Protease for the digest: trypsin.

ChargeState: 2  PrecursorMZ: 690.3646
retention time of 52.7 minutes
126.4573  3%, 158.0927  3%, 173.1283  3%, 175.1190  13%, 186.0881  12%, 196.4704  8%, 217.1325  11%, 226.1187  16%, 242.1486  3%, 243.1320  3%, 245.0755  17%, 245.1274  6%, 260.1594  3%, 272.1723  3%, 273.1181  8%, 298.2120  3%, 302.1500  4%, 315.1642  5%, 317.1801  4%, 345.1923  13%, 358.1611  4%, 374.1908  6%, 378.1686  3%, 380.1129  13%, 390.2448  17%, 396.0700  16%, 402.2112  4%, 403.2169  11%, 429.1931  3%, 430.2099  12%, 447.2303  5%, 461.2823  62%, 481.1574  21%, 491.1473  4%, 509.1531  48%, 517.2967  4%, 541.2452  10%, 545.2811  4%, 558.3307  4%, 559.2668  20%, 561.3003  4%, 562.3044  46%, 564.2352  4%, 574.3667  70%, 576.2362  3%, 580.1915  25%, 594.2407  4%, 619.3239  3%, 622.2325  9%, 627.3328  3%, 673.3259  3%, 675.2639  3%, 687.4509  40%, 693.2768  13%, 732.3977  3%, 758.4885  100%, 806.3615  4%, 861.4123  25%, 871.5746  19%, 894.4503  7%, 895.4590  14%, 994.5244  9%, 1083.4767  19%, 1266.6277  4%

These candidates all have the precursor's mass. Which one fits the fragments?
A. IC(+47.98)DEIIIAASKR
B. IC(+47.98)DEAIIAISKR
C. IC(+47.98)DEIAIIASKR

C
b and y ions that find a matching peak: 10 for A, 12 for B and 14 for C.

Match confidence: 0.90
Fragment matches: 158.0927 [y1-NH3] | 175.1190 [y1] | 243.1320 [internal EI] | 245.0755 [internal DE] | 298.2120 [internal IAI] | 358.1611 [internal DEI] | 380.1129 [b3] | 390.2448 [y3] | 396.0700 [internal C(+47.98)DE] | 461.2823 [y4] | 481.1574 [a4] | 491.1473 [b4-H2O] | 509.1531 [b4] | 558.3307 [y10(2+)] | 574.3667 [y5] | 594.2407 [a5] | 622.2325 [b5] | 675.2639 [b6-H2O] | 687.4509 [y6] | 693.2768 [b6] | 758.4885 [y7] | 806.3615 [b7] | 871.5746 [y8] | 1266.6277 [y11]